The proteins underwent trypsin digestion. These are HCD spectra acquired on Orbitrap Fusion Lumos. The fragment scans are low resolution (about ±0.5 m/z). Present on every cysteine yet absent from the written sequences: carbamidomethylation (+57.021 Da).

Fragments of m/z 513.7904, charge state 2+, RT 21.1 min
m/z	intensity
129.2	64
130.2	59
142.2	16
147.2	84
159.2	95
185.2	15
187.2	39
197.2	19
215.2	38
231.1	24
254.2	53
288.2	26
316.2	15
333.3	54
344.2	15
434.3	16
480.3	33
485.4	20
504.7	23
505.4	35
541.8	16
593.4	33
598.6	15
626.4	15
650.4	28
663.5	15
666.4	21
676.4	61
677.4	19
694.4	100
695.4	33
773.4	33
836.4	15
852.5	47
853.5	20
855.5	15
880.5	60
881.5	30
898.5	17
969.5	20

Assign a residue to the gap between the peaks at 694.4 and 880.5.
The interval measures 186.1 and matches tryptophan (W), residue mass 186.1.

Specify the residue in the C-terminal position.
Residue: lysine (K).

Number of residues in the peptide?
It contains 8 residues.

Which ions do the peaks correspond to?
147.2 y(1), 333.3 y(2), 434.3 y(3), 676.4 y(5), 773.4 y(6), 254.2 b(2), 480.3 b(4), 593.4 b(5), 694.4 b(6), 880.5 b(7), 129.2 y(1)-H2O, 316.2 y(2)-NH3, 666.4 a(6), 504.7 parent-H2O^2, 159.2 W immonium, 695.4 b(6) 13C, 881.5 b(7) 13C

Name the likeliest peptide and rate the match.
PRPELTWK - confident, 99%

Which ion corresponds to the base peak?
m/z 694.4 corresponds to b(6), i.e. the first 6 residues (PRPELT), charge 1+.

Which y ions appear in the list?
y1, y2, y3, y5 and y6.